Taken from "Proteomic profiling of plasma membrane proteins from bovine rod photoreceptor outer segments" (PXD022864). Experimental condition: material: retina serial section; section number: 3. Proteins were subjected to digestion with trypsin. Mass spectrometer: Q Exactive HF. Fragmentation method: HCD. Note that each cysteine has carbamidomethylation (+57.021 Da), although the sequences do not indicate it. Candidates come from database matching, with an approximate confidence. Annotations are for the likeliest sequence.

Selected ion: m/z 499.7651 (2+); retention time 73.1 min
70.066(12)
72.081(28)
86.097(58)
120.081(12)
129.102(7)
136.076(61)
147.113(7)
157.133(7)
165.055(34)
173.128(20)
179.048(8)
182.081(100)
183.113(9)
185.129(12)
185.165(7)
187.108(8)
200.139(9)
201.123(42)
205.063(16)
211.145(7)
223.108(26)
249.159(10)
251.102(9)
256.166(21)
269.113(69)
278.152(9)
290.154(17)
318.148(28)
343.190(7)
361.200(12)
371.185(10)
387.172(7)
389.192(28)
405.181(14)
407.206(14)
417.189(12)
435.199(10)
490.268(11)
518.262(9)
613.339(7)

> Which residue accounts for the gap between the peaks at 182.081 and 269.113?
Difference 87.032, in line with serine (S) (residue mass 87.032).

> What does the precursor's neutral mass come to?
Mass (neutral) 997.516 Da, computed as (m/z − 1.00728) × 2.

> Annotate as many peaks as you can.
182.081 (y1 +Y); 269.113 (y2 +S); 201.123 (b2 +TV); 405.181 (b4 +M[Oxidation]G); 518.262 (b5 +I); 251.102 (y2-H2O); 183.113 (b2-H2O); 387.172 (b4-H2O); 613.339 (b6-H2O); 173.128 (a2); 490.268 (a5); 187.108 (int VS); 205.063 (int M[Oxidation]G); 318.148 (int M[Oxidation]GI); 72.081 (imm. V); 86.097 (imm. L/I); 136.076 (imm. Y)

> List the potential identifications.
TVM[Oxidation]GILVSY
Confidence in the match: very high
Lower-ranked matches: none